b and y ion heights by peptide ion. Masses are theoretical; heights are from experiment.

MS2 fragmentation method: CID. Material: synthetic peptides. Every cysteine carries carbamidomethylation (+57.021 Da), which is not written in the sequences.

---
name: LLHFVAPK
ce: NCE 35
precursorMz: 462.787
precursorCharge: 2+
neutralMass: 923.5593
m_z: [349.703,698.398,561.340,406.245,364.234,681.408,244.166,315.203,610.371,414.271,227.175,511.303,778.461,811.482,147.113,389.734,341.208,256.155,305.689,207.639,281.173]
h: [100,27,20,13,10,10,7,5,5,4,4,2,2,1,1,1,1,1,1,1,1]
label: ["y6(2+)","y6","y5","y7(2+)","b3","b6","y2","y3","b5","y4","b2","b4","b7","y7","y1","b7(2+)","b6(2+)","b4(2+)","b5(2+)","y4(2+)","y5(2+)"]

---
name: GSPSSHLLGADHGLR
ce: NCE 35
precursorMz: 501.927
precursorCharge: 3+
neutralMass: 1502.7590
m_z: [454.235,680.360,631.834,588.318,725.369,482.283,241.645,544.802,476.272,363.188,345.224,419.730,838.453,597.310,580.278,665.331,242.114,334.677,390.206,668.347,666.321,779.405,1022.490,145.061,299.159,175.119,416.178,553.237,951.537,288.203,329.146,907.463,418.717,836.426,173.116,511.749,333.664,1088.596,277.122,723.876]
h: [100,26,6,3,2,2,2,2,2,1,1,1,1,1,1,1,1,1,1,1,1,1,1,1,1,1,1,1,1,1,1,1,1,1,1,1,1,1,1,1]
label: ["b10(2+)","y13(2+)","y12(2+)","y11(2+)","y7","y4","y4(2+)","y10(2+)","y9(2+)","y7(2+)","y3","y8(2+)","y8","y5","b12(2+)","b14(2+)","b3","y6(2+)","b8(2+)","y6","b7","b8","b11","b2","y5(2+)","y1","b5","b6","y9","y2","b4","b10","b9(2+)","b9","y3(2+)","b11(2+)","b7(2+)","y10","b6(2+)","y14(2+)"]

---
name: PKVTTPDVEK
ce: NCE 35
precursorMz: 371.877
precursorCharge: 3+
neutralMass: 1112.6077
m_z: [294.155,587.304,527.319,264.163,490.251,484.258,147.113,344.679,426.271,226.155,312.689,276.155,375.224,325.223,419.737,688.351,395.203,739.398,188.116,245.629,838.467,789.399,888.467,624.372]
h: [100,43,21,13,8,4,3,3,2,2,2,2,2,1,1,1,1,1,1,1,1,1,1,1]
label: ["y5(2+)","y5","b5","b5(2+)","y4","b9(2+)","y1","y6(2+)","b4","b2","b6(2+)","y2","y3","b3","b8(2+)","y6","y7(2+)","b7","y3(2+)","y4(2+)","b8","y7","y8","b6"]

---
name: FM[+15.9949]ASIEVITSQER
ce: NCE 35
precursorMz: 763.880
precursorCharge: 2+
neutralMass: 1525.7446
m_z: [961.495,620.300,733.384,1232.648,519.252,832.452,1161.611,1074.579,907.459,794.375,1008.507,432.220,295.111,695.307,366.148,566.264,453.180,690.345,1352.640,1223.598,1095.539,304.162,367.196,481.251,616.828,1379.683,581.309]
h: [100,91,86,65,55,53,29,28,28,20,19,15,15,13,12,11,8,8,6,6,5,5,2,1,1,1,1]
label: ["y8","y5","y6","y11","y4","y7","y10","y9","b8","b7","b9","y3","b2","b6","b3","b5","b4","y12(2+)","b12","b11","b10","y2","y6(2+)","y8(2+)","y11(2+)","y12","y10(2+)"]

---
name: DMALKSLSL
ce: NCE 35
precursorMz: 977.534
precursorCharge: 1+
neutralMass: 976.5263
m_z: [759.407,846.439,646.323,431.196,318.112,862.507,731.466,547.345,660.429,559.291,419.250,332.218]
h: [100,72,46,42,37,31,28,26,19,13,1,1]
label: ["b7","b8","b6","b4","b3","y8","y7","y5","y6","b5","y4","y3"]

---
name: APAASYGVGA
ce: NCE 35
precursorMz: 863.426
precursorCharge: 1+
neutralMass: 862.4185
m_z: [717.357,774.378,618.288,561.267,553.262,466.230,398.203,624.299,792.389,311.171,695.336,303.166,240.134,246.145]
h: [100,19,16,15,6,5,4,4,3,3,2,1,1,1]
label: ["b8","b9","b7","b6","y6","y5","b5","y7","y9","b4","y8","y4","b3","y3"]

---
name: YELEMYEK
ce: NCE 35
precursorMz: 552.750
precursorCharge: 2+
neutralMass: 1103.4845
m_z: [812.386,293.113,699.302,535.240,570.259,406.197,941.428,439.219,958.386,276.155,666.280,829.344,471.218,350.155,285.633]
h: [100,42,22,18,8,8,6,5,3,2,2,2,1,1,1]
label: ["y6","b2","y5","b4","y4","b3","y7","y3","b7","y2","b5","b6","y7(2+)","y5(2+)","y4(2+)"]

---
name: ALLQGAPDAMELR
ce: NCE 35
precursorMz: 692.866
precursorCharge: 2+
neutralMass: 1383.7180
m_z: [831.403,959.461,600.806,554.330,544.264,426.271,619.323,902.440,1087.520,298.213,417.246,548.286,483.293,968.487,1210.614,1097.530,288.203,837.446,657.348,416.205,1200.604,734.350,766.409,651.382,480.234,451.724]
h: [100,47,40,31,21,16,15,15,10,6,5,5,5,3,3,3,3,3,2,2,2,1,1,1,1,1]
label: ["y7","y9","y11(2+)","b6","y10(2+)","b4","y5","y8","y10","b3","y3","y4","b5","b10","b12","b11","y2","b9","y12(2+)","y7(2+)","y11","y6","b8","b7","y9(2+)","y8(2+)"]

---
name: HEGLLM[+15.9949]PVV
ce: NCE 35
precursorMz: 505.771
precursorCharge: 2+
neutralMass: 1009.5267
m_z: [447.231,697.334,314.207,893.455,550.298,397.697,461.243,349.171,437.214,574.327,794.387,217.155,873.475,267.109,687.411,744.432,219.111,275.653]
h: [100,36,21,9,4,3,3,2,1,1,1,1,1,1,1,1,1,1]
label: ["b8(2+)","b6","y3","b8","b5","b7(2+)","y4","b6(2+)","b4","y5","b7","y2","y8","b2","y6","y7","b4(2+)","b5(2+)"]